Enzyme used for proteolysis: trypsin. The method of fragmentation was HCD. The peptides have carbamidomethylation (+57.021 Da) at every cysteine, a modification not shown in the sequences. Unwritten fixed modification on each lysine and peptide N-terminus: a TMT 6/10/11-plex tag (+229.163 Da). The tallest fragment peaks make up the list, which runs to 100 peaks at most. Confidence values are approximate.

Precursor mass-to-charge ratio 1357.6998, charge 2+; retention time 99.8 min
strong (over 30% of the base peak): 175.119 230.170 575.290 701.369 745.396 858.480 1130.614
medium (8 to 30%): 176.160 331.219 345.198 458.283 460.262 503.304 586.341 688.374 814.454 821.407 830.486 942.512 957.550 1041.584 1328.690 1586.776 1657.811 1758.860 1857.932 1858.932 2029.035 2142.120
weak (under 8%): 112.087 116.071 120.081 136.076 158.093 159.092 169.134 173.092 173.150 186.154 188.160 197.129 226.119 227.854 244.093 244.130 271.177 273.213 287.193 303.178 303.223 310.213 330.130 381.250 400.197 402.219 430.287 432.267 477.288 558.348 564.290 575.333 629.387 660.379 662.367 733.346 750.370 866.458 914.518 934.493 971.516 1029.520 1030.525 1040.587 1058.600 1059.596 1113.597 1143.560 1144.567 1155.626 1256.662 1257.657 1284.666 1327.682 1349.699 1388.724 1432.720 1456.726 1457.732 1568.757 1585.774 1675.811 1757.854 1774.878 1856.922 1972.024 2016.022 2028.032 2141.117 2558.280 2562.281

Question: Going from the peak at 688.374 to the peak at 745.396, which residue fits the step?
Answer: The spacing of 57.022 matches glycine (G), whose residue mass is 57.021.

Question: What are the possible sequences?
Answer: TEDIGIVTAEEALNYGFSGVMLR
Confidence: near certain
Other candidates: none close

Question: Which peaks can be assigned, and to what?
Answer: {"112.087": "R-NH3 immonium", "120.081": "F immonium", "136.076": "Y immonium", "158.093": "y1-NH3", "175.119": "y1", "226.119": "internal SGV-H2O", "230.170": "whole tag", "244.130": "internal SGV", "271.177": "y2-NH3", "303.223": "a1", "330.130": "internal AEE", "331.219": "b1", "402.219": "y3-NH3", "432.267": "a2", "460.262": "b2", "575.290": "b3", "575.333": "y5", "660.379": "a4", "662.367": "y6", "688.374": "b4", "745.396": "b5", "830.486": "a6", "858.480": "b6", "866.458": "y8", "957.550": "b7", "1029.520": "y9", "1040.587": "b8-H2O", "1058.600": "b8", "1059.596": "b8+i", "1143.560": "y10", "1327.682": "y12", "1328.690": "y12+i", "1456.726": "y13", "1568.757": "y14-NH3", "1585.774": "y14", "1586.776": "y14+i", "1757.854": "y16", "1856.922": "y17"}

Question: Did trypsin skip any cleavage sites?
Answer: Count: 0.

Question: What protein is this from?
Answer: Complex I-49kD (ND-49, Q9V4E0), residues 277 to 299.